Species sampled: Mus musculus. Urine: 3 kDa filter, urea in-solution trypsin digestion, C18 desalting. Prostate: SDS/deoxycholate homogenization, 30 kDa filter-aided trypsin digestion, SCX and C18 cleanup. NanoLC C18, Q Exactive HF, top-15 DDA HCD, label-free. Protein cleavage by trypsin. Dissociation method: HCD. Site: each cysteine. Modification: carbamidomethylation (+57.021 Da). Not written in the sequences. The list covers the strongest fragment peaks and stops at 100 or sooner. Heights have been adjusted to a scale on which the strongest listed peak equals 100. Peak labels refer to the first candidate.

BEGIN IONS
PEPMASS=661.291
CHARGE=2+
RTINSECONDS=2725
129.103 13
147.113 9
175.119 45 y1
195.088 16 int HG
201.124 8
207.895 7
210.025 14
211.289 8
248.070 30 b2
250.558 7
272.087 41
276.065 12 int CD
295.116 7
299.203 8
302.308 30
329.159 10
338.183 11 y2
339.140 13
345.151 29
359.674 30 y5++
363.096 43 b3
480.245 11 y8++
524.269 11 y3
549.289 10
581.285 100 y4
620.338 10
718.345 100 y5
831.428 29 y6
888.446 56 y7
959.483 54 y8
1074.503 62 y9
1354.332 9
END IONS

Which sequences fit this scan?
SCDAGLHGWYR [0.99]

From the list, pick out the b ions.
b2 and b3.

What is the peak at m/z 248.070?
Assignment for m/z 248.070: b2, i.e. the first 2 residues (SC), charge 1+.